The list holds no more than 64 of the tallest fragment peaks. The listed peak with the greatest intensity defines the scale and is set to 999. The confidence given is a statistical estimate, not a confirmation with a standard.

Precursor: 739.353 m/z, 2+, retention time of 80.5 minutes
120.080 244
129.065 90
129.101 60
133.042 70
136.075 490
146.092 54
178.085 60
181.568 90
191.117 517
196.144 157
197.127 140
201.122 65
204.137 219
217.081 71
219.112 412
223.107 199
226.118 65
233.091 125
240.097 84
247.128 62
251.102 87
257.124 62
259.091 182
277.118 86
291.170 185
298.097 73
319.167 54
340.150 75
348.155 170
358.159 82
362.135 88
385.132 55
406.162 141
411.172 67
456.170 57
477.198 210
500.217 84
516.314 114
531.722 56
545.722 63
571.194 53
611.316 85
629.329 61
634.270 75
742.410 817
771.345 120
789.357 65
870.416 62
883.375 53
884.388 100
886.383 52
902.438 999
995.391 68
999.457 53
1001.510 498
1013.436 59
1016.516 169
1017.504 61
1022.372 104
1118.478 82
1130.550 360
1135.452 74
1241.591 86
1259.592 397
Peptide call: AFEEVC(+57.02)PERIDL
Confidence: 0.99
Molecular formula: C64H100N16O22S
Theoretical neutral mass: 1476.6919 Da
Intensity explained: 57%
Bond coverage: 7 of 11
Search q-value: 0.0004
Source protein: AP-3 complex subunit beta-2 (AP3B2, Q13367)
Organism: Homo sapiens
Neutral mass: 1476.691 Da
Explained peaks: 902.438: y7, 742.410: y6, 191.117: a2, 1001.510: y8, 219.112: b2, 1259.592: y10, 1130.550: y9, 120.080: Imm-F, 477.198: b4, 259.091: int EE, 348.155: b3, 406.162: int FEE, 516.314: y4, 277.118: int FE, 1241.591: y10-18, 611.316: int PERID, 358.159: int EEV, 340.150: int EEV-18, 133.042: Imm-C(cam), 247.128: y2

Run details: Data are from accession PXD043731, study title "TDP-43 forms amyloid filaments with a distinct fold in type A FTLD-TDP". The sample comes from Homo sapiens. Proteins were digested with chymotrypsin. MS/MS on Orbitrap Eclipse, fragmentation by HCD.